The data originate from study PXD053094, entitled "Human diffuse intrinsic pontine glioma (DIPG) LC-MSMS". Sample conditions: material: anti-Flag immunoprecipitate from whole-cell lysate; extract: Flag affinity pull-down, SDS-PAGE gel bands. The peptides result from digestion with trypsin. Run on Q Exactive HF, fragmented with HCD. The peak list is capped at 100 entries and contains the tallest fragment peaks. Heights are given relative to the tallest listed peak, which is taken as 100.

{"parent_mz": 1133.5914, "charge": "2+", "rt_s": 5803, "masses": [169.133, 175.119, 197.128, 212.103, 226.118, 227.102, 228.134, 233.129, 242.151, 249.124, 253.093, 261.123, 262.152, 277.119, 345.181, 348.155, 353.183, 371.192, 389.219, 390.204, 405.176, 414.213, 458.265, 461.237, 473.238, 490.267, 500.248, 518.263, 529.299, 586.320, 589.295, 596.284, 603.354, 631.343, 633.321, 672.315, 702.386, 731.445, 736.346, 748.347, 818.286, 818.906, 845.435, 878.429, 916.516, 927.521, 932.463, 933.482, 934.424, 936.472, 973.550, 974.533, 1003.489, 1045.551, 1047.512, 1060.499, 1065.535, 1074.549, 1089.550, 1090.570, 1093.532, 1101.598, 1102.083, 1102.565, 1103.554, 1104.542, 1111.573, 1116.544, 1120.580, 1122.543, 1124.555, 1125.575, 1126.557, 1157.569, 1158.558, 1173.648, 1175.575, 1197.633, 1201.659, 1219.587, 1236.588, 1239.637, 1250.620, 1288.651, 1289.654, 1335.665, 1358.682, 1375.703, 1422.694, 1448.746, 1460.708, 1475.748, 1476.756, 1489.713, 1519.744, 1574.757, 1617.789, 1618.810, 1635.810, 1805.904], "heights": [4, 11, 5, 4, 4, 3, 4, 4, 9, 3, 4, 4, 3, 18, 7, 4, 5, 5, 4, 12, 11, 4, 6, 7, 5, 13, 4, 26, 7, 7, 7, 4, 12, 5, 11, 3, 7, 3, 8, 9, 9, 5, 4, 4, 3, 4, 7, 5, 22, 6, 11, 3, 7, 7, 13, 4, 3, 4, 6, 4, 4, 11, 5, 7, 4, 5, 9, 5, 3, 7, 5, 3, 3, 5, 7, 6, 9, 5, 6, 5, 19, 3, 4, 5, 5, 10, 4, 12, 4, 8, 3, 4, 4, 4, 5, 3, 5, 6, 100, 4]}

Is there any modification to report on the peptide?
No modifications to list.

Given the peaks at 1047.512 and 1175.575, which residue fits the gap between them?
The distance between the peaks is 128.063, which fits the residue mass of glutamine (Q), 128.059.

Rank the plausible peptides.
#1 FEIAGIPYSLQIWDTAGQEK | 0.90

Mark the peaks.
242.151 is int. IAG | 249.124 is a2 | 277.119 is b2 | 348.155 is int. PYS | 371.192 is int. EIAG | 390.204 is b3 | 461.237 is b4 | 490.267 is a5 | 500.248 is b5-H2O | 518.263 is b5 | 589.295 is int. PYSLQ | 603.354 is a6 | 631.343 is b6 | 633.321 is y6 | 702.386 is int. PYSLQI | 748.347 is y7 | 934.424 is y8 | 1047.512 is y9 | 1124.555 is precursor-H2O++ | 1157.569 is y10-H2O | 1158.558 is y10-NH3 | 1175.575 is y10 | 1288.651 is y11 | 1289.654 is y11 iso1 | 1358.682 is y12-NH3 | 1375.703 is y12 | 1617.789 is y14-H2O | 1635.810 is y14 | 1805.904 is b16

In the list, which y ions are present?
y6, y7, y8, y9, y10, y11, y12 and y14.

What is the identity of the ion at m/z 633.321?
The annotation at m/z 633.321 is y6, which stands for the last 6 residues (TAGQEK), charge 1+.

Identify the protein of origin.
Ras-related protein Rab-36 (RAB36, O95755), residues 99 to 118.